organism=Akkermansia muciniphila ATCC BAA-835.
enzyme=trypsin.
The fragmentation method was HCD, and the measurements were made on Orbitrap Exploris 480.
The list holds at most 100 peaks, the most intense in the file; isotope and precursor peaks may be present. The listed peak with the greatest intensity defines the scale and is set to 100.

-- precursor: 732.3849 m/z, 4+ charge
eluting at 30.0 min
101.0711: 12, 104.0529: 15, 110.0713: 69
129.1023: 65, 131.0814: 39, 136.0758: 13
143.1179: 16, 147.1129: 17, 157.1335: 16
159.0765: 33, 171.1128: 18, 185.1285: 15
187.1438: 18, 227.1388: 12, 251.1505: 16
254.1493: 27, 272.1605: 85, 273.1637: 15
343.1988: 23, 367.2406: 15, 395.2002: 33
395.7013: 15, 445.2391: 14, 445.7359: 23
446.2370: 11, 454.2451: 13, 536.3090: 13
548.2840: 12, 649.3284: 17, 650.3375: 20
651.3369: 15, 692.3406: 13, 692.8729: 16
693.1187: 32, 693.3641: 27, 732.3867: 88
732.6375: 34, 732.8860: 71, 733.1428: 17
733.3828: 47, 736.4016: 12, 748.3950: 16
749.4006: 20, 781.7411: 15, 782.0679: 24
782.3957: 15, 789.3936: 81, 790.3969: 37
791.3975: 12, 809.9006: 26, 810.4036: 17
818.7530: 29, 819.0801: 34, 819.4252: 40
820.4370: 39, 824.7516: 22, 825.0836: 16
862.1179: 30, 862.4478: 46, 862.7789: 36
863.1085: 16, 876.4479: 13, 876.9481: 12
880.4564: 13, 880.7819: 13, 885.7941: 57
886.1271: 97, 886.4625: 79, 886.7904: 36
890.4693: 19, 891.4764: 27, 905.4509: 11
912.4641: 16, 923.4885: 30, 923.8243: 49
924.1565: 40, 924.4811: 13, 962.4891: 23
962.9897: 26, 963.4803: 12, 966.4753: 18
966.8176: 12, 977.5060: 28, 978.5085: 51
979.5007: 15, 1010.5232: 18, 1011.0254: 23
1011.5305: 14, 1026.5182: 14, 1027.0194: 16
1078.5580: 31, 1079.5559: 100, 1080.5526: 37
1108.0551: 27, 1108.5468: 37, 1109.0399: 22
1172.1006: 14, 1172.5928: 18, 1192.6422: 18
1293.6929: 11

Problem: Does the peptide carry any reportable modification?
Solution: Modifications to report: none.

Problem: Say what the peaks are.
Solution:
m/z 147.1129: y1
m/z 536.3090: y4
m/z 454.2451: y7^2
m/z 876.4479: y14^2
m/z 962.4891: y16^2
m/z 1026.5182: y17^2
m/z 1108.0551: y18^2
m/z 1172.1006: y19^2
m/z 781.7411: y19^3
m/z 862.1179: y21^3
m/z 885.7941: y22^3
m/z 923.4885: y23^3
m/z 692.8729: y23^4
m/z 159.0765: b2
m/z 272.1605: b3
m/z 343.1988: b4
m/z 1010.5232: b18^2
m/z 129.1023: y1-H2O
m/z 890.4693: y7-NH3
m/z 445.2391: y7-H2O^2
m/z 445.7359: y7-NH3^2
m/z 254.1493: b3-H2O
m/z 131.0814: a2
m/z 732.3867: precursor^4
m/z 101.0711: immonium Q
m/z 136.0758: immonium Y
m/z 273.1637: b3 13C
m/z 446.2370: y7-NH3^2 13C
m/z 693.1187: y23^4 13C
m/z 693.3641: y23^4 13C2
m/z 732.6375: precursor^4 13C
m/z 732.8860: precursor^4 13C2
m/z 733.1428: precursor^4 13C3
m/z 862.4478: y21^3 13C
m/z 862.7789: y21^3 13C2
m/z 863.1085: y21^3 13C3
m/z 876.9481: y14^2 13C
m/z 886.1271: y22^3 13C
m/z 886.4625: y22^3 13C2
m/z 886.7904: y22^3 13C3
m/z 923.8243: y23^3 13C
m/z 924.1565: y23^3 13C2
m/z 962.9897: y16^2 13C
m/z 1011.0254: b18^2 13C
m/z 1011.5305: b18^2 13C2
m/z 1027.0194: y17^2 13C
m/z 1172.5928: y19^2 13C

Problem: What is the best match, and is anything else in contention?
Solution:
1. SALALQKYQTALTRTEEDQKDFLEK, probability 0.99
Likely interfering peptide: GITITSAAVTTNWK/2 at m/z 731.90, with b2 171.1128, y4 548.2840, y5 649.3284, y9 977.5060, y10 1078.5580